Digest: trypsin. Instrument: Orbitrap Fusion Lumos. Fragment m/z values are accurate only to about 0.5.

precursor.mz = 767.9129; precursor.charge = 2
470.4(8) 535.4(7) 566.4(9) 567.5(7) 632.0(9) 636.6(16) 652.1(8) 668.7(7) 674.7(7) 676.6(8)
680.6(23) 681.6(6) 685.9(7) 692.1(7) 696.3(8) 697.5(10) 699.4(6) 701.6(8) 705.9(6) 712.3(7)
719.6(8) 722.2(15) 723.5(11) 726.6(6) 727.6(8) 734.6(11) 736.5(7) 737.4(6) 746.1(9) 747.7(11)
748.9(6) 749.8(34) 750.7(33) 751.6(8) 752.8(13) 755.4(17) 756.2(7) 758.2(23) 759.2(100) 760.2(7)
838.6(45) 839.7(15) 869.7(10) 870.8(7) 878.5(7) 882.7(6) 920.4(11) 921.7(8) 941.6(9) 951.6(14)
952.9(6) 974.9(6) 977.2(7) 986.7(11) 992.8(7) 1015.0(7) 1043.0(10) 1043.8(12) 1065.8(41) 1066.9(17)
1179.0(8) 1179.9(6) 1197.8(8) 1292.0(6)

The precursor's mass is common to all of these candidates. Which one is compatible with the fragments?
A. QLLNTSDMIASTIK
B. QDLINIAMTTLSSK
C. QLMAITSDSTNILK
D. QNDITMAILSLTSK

B = QDLINIAMTTLSSK. b and y ions matched in the spectrum: 3 for A, 9 for B, 0 for C and 1 for D.

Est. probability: 0.99
Labelled peaks:
b4	470.4
y5	535.4
b5-18	566.4
y6	636.6
b6-17	680.6
b6-17 M+1	681.6
b6	697.5
prec-18(2+)	759.2
y8	838.6
y8 M+1	839.7
b8-17	882.7
y9	951.6
y10	1065.8
y10 M+1	1066.9
y11	1179.0
y11 M+1	1179.9
b11-17	1197.8
y12	1292.0